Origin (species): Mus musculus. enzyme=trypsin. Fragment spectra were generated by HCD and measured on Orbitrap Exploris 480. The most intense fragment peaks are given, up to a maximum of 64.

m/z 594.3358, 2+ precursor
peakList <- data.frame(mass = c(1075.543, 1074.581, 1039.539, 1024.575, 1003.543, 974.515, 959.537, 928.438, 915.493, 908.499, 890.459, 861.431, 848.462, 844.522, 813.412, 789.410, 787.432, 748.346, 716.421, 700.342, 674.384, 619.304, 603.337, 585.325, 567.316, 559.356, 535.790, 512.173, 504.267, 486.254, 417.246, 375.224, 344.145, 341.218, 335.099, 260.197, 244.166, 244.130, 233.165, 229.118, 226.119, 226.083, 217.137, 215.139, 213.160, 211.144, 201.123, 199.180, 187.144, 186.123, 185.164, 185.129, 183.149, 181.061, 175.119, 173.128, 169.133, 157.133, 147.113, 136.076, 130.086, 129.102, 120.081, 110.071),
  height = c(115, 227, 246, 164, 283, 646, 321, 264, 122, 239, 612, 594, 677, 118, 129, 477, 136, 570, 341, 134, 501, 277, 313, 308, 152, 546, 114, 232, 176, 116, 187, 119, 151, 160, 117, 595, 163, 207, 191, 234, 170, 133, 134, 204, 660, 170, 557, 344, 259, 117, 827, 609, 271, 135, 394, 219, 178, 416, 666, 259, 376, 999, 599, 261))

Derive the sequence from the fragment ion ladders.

Precursor m/z = 594.3358, charge = 2+, neutral mass = 1186.657 Da.

y series, read from the C-terminus, beginning at water plus a proton (19.018):
y1 175.119: +156.101 = R
y 559.356: +384.237 = a stretch of undetermined residues
y 674.384: +115.028 = a mass that would fit D
y 789.410: +115.026 = D
y 890.459: +101.049 = T
y 1003.543: +113.084 = L/I
y 1074.581: +71.038 = A
Step from the final y ion to the whole peptide (MH+): 113.08 = L/I

Combined: LALTD{115.028}{384.237}R. These steps give only the mass of each gap. Read L as L or I.

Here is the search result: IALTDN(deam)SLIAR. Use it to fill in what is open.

Gap 115.028 -> N(deam) (115.027)
Gap 384.237 -> SLIA (384.237)
The whole peptide comes to 1186.656 Da, against 1186.657 measured.

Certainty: 99%
Explained peaks:
  157.133 a2
  175.119 y1
  185.129 b2
  559.356 y5
  585.325 precursor-H2O²⁺
  674.384 y6
  789.410 y7
  890.459 y8
  1003.543 y9
  1074.581 y10